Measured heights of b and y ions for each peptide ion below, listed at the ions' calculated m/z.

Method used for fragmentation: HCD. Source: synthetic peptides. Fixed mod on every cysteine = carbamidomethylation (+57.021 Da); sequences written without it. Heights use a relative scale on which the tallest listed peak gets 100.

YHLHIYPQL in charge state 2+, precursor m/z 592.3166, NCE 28
- (1052.531 : 9) b8
- (1020.562 : 1) y8
- (924.473 : 3) b7
- (883.504 : 4) y7
- (827.420 : 100) b6
- (770.420 : 1) y6
- (664.357 : 50) b5
- (633.361 : 1) y5
- (551.273 : 26) b4
- (526.769 : 27) b8(2+)
- (520.277 : 13) y4
- (510.785 : 2) y8(2+)
- (462.740 : 17) b7(2+)
- (414.214 : 34) b3
- (357.213 : 81) y3
- (332.682 : 3) b5(2+)
- (301.130 : 15) b2
- (276.140 : 1) b4(2+)
- (260.160 : 9) y2
- (132.102 : 6) y1

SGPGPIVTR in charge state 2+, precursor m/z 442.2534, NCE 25
- (796.468 : 1) y8
- (739.446 : 5) y7
- (709.388 : 1) b8
- (642.393 : 15) y6
- (608.340 : 1) b7
- (585.372 : 22) y5
- (509.272 : 1) b6
- (488.319 : 1) y4
- (398.737 : 10) y8(2+)
- (396.188 : 1) b5
- (375.235 : 3) y3
- (370.227 : 100) y7(2+)
- (321.700 : 1) y6(2+)
- (299.135 : 6) b4
- (293.190 : 10) y5(2+)
- (276.167 : 2) y2
- (242.114 : 2) b3
- (175.119 : 1) y1
- (145.061 : 2) b2

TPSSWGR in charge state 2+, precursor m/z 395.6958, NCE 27
- (689.337 : 18) y6
- (592.284 : 97) y5
- (505.252 : 33) y4
- (418.220 : 13) y3
- (345.172 : 100) y6(2+)
- (286.140 : 1) b3
- (232.140 : 5) y2
- (199.108 : 20) b2
- (175.119 : 12) y1

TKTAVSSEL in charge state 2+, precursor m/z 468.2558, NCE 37
- (834.457 : 1) y8
- (804.410 : 3) b8
- (675.367 : 7) b7
- (588.335 : 6) b6
- (501.303 : 17) b5
- (435.209 : 2) y4
- (402.235 : 18) b4
- (348.177 : 2) y3
- (331.198 : 12) b3
- (261.145 : 6) y2
- (230.150 : 36) b2
- (132.102 : 100) y1

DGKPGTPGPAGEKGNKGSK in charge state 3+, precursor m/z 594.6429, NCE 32
- (1226.649 : 5) y13
- (1064.501 : 7) b12
- (741.389 : 100) y16(2+)
- (613.828 : 38) y13(2+)
- (590.326 : 6) y6
- (565.302 : 5) y12(2+)
- (536.791 : 4) y11(2+)
- (419.261 : 9) y4
- (398.203 : 4) b4
- (359.714 : 4) y7(2+)
- (301.151 : 17) b3
- (291.166 : 7) y3
- (147.113 : 3) y1

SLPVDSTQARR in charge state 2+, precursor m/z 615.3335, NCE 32
- (1055.548 : 7) b10
- (1029.544 : 8) y9
- (932.491 : 2) y8
- (833.422 : 4) y7
- (718.395 : 6) y6
- (571.817 : 3) y10(2+)
- (515.275 : 100) y9(2+)
- (466.749 : 1) y8(2+)
- (417.215 : 3) y7(2+)
- (402.257 : 1) y3
- (359.701 : 74) y6(2+)
- (298.176 : 3) b3
- (201.123 : 7) b2
- (175.119 : 18) y1

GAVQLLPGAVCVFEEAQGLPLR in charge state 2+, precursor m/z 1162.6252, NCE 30
- (1742.889 : 100) y16
- (1645.837 : 5) y15
- (1517.778 : 7) y13
- (1418.710 : 19) y12
- (1258.679 : 5) y11
- (1159.611 : 19) y10
- (1012.542 : 5) y9
- (883.500 : 6) y8
- (871.948 : 38) y16(2+)
- (754.457 : 4) y7
- (582.361 : 21) b6
- (555.361 : 4) y5
- (469.277 : 37) b5
- (385.256 : 14) y3
- (356.193 : 15) b4
- (228.134 : 17) b3

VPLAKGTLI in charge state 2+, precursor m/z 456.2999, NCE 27
- (812.524 : 13) y8
- (780.498 : 3) b8
- (715.471 : 19) y7
- (667.414 : 1) b7
- (602.387 : 14) y6
- (566.366 : 1) b6
- (531.350 : 4) y5
- (509.345 : 1) b5
- (406.766 : 100) y8(2+)
- (403.255 : 1) y4
- (390.753 : 1) b8(2+)
- (381.250 : 1) b4
- (358.239 : 1) y7(2+)
- (346.234 : 1) y3
- (310.213 : 1) b3
- (245.186 : 2) y2
- (197.128 : 6) b2
- (132.102 : 8) y1

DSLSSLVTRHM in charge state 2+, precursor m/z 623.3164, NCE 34
- (1096.575 : 1) b10
- (1043.567 : 8) y9
- (959.516 : 11) b9
- (930.483 : 100) y8
- (843.451 : 69) y7
- (803.415 : 1) b8
- (756.419 : 40) y6
- (702.367 : 1) b7
- (643.334 : 75) y5
- (603.298 : 3) b6
- (548.791 : 7) b10(2+)
- (544.266 : 54) y4
- (522.287 : 16) y9(2+)
- (490.214 : 2) b5
- (465.745 : 23) y8(2+)
- (443.218 : 13) y3
- (422.229 : 10) y7(2+)
- (403.182 : 14) b4
- (378.713 : 3) y6(2+)
- (322.171 : 2) y5(2+)
- (316.150 : 17) b3
- (287.117 : 21) y2
- (203.066 : 32) b2
- (150.058 : 4) y1

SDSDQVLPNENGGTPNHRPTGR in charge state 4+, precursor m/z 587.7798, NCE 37
- (858.930 : 7) y16(2+)
- (802.388 : 81) y15(2+)
- (754.360 : 43) y21(3+)
- (753.861 : 55) y14(2+)
- (745.336 : 40) b7
- (696.840 : 47) y13(2+)
- (632.319 : 83) y12(2+)
- (575.297 : 100) y11(2+)
- (572.956 : 4) y16(3+)
- (546.786 : 25) y10(2+)
- (535.261 : 43) y15(3+)
- (533.184 : 22) b5
- (518.276 : 8) y9(2+)
- (467.752 : 51) y8(2+)
- (430.241 : 24) y4
- (405.125 : 17) b4
- (362.204 : 8) y6(2+)
- (312.170 : 5) y8(3+)
- (290.098 : 9) b3
- (232.140 : 3) y2
- (203.066 : 46) b2
- (175.119 : 14) y1

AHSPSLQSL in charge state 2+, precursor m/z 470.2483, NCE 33
- (808.395 : 7) b8
- (721.363 : 25) b7
- (593.304 : 38) b6
- (547.309 : 9) y5
- (480.220 : 50) b5
- (404.701 : 2) b8(2+)
- (393.188 : 1) b4
- (361.185 : 3) b7(2+)
- (347.193 : 5) y3
- (297.156 : 4) b6(2+)
- (296.135 : 59) b3
- (240.614 : 1) b5(2+)
- (219.134 : 100) y2
- (209.103 : 50) b2
- (132.102 : 59) y1
- (110.071 : 11) immonium H